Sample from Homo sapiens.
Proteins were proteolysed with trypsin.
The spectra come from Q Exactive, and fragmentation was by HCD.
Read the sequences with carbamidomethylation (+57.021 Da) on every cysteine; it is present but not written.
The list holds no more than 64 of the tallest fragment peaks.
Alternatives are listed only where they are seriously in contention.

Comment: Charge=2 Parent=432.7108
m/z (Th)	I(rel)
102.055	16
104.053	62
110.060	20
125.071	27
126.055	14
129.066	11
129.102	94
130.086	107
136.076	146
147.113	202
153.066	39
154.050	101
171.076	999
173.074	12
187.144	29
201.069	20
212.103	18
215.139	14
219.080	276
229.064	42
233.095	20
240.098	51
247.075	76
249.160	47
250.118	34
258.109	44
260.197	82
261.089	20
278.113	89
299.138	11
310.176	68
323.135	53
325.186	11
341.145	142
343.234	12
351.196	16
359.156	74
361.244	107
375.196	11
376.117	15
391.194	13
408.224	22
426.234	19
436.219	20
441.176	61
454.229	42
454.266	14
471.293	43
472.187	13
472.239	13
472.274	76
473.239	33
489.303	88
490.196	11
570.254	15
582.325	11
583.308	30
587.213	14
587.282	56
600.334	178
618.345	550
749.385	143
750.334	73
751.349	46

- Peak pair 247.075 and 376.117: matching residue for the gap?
  The two peaks differ by 129.042; this matches glutamate (E), residue mass 129.043.

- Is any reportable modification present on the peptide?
  Yes, specifically deamidation on N1.

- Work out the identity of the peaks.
  immonium E at 102.055, immonium M at 104.053, y(1)-H2O at 129.102, y(1)-NH3 at 130.086, y(1) at 147.113, TI-CO internal at 187.144, TI internal at 215.139, a(2) at 219.080, b(2)-H2O at 229.064, ME-CO internal at 233.095, EQ-H2O internal at 240.098, b(2) at 247.075, EQ internal at 258.109, y(2) at 260.197, ME internal at 261.089, EQT-H2O internal at 341.145, y(3)-H2O at 343.234, EQT internal at 359.156, y(3) at 361.244, y(6)++ at 375.196, b(3) at 376.117, y(4)-H2O at 471.293, EQTI internal at 472.239, y(4)-NH3 at 472.274, y(4) at 489.303, MEQT internal at 490.196, b(5)-H2O at 587.213, y(5)-H2O at 600.334, y(5) at 618.345, y(6) at 749.385

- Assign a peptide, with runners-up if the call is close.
  N(deam)MEQTIK (prob. 0.99)

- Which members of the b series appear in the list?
  b2 and b3.

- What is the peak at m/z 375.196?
  The peak at m/z 375.196 belongs to y(6)++, i.e. the last 6 residues (MEQTIK), charge 2+.

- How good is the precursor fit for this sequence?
  Taking 432.7102 as the calculated m/z, the error equals +1.4 ppm.